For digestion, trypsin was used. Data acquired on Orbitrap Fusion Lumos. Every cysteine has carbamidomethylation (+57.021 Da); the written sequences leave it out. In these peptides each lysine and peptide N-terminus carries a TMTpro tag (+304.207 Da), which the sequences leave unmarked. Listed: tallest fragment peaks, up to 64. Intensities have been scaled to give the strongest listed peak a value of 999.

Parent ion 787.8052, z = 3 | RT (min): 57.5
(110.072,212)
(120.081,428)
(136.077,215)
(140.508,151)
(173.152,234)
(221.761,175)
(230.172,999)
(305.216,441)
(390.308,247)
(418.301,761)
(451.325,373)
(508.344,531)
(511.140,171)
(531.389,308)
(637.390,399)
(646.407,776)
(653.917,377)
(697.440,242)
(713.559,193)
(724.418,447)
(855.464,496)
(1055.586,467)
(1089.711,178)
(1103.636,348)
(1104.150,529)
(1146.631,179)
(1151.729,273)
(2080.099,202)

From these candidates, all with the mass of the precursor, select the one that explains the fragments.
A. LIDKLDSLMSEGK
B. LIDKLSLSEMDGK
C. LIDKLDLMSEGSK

Option: A; peptide: LIDKLDSLMSEGK. How many b and y ions match? 11 for A, 5 for B and 7 for C.

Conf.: 0.99
Ion assignments:
mz,ion
451.33,y_1
508.34,y_2
637.39,y_3
724.42,y_4
855.46,y_5
1055.59,y_7
418.30,b_1
531.39,b_2
646.41,b_3
653.92,b_6^2
697.44,b_7^2
390.31,a_1
305.22,cleaved tag